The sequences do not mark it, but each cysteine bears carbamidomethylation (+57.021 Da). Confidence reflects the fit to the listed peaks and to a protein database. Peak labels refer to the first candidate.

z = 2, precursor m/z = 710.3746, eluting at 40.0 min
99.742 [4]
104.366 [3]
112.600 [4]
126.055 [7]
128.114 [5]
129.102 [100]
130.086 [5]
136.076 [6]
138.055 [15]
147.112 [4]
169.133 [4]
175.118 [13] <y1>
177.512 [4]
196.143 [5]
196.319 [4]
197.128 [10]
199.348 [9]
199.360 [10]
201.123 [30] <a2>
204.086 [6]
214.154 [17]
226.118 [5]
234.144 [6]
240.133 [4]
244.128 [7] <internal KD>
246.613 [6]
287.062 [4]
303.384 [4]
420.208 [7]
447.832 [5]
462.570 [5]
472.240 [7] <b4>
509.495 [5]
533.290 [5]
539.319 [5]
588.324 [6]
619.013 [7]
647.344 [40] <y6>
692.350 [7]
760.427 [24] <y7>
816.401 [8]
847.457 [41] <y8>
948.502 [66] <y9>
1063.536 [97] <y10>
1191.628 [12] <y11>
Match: DIKDTSLGSLSQR
Confidence in the match: very strong, 99%
Matched intensity: 52%; Stretches of unproven order: D1-I2, G8-Q12

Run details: Sample species: Schistosoma mansoni. The sample: material: esophageal fragment of adult worm; time: adult, 45 days after mouse infection. Proteolytic enzyme: trypsin. Run on Q Exactive HF.